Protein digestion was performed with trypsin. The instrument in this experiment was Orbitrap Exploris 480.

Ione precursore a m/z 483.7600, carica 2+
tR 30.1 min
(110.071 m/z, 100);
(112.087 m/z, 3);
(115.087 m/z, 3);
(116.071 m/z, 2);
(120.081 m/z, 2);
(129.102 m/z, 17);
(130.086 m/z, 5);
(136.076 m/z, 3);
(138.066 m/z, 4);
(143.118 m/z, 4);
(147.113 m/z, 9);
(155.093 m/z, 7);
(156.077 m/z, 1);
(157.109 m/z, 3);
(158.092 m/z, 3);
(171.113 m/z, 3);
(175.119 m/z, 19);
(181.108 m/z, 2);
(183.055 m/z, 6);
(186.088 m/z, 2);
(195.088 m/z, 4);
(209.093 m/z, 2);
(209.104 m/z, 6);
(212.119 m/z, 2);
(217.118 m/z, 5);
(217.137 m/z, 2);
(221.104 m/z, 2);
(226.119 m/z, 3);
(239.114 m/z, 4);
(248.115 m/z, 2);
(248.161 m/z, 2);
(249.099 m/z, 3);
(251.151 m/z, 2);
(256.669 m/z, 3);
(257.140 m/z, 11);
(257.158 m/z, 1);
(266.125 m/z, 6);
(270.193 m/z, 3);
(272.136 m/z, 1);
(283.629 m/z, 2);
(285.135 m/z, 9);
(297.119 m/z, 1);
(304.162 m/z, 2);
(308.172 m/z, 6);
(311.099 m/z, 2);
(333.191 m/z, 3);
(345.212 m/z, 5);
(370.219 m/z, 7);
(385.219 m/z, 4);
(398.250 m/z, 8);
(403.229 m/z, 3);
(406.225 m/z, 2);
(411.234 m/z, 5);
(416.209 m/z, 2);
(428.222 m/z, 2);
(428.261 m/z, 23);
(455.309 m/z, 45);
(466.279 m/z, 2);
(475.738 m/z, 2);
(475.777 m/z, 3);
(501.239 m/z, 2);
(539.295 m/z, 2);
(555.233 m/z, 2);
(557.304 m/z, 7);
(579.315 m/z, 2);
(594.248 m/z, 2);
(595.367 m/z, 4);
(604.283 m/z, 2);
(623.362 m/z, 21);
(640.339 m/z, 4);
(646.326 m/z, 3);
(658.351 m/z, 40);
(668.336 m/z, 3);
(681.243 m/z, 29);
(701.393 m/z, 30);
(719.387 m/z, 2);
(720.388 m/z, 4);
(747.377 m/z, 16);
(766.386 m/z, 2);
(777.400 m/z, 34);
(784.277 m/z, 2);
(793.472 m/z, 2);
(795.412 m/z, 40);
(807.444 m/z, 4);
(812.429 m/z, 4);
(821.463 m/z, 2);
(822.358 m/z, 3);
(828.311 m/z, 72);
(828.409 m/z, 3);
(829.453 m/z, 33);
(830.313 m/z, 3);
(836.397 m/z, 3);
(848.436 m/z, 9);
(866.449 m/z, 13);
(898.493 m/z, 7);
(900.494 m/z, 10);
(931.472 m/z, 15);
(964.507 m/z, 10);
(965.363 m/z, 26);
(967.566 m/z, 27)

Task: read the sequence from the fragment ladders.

The uncharged mass of the precursor at m/z 483.7600 (2+) is 965.505 Da.

y series from the C-terminal end, starting value H2O + H+ (19.018):
y1 175.119: +156.101 = R
y2 304.162: +129.043 = E
y3 403.229: +99.067 = V
y(n) 701.393: +298.164 = an unassigned stretch
y(n) 829.453: +128.060 = Q
Between the last y ion and the whole peptide (MH+): 137.06 = H

From these steps alone: HQ(298.164 Da)VER.

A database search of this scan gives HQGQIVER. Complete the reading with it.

298.164: GQI, 298.164 by calculation
Whole peptide: calculated 965.504 Da, measured 965.505.

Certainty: 98%
What each peak is: [(110.071, "H immonium"), (829.453, "y7"), (701.393, "y6"), (175.119, "y1"), (266.125, "b2"), (812.429, "y7-NH3"), (385.219, "y3-H2O"), (249.099, "b2-NH3"), (158.092, "y1-NH3"), (112.087, "R-NH3 immonium"), (646.326, "b6-NH3"), (403.229, "y3"), (157.109, "y1-H2O"), (406.225, "y7-H2O²⁺"), (304.162, "y2"), (248.115, "b2-H2O")]